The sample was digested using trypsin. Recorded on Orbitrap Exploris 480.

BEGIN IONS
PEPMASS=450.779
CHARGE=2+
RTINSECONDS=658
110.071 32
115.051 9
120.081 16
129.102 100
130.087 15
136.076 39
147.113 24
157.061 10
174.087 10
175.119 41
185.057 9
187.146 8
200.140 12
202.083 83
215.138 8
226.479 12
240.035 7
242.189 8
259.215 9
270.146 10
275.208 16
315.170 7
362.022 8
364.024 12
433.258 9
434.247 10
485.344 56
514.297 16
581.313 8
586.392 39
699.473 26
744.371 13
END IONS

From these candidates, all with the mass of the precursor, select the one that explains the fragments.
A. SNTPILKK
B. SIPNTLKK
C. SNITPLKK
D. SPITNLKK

The peptide is SNITPLKK (C). Matched fragment ions of the b and y series: 4 for A, 2 for B, 7 for C and 2 for D.

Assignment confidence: 0.99
Fragment matches: 129.102 -> y1-18, 130.087 -> y1-17, 147.113 -> y1, 174.087 -> a2, 185.057 -> b2-17, 187.146 -> internal IT-28, 202.083 -> b2, 215.138 -> internal IT, 242.189 -> internal LK, 275.208 -> y2, 315.170 -> b3, 485.344 -> y4, 586.392 -> y5, 699.473 -> y6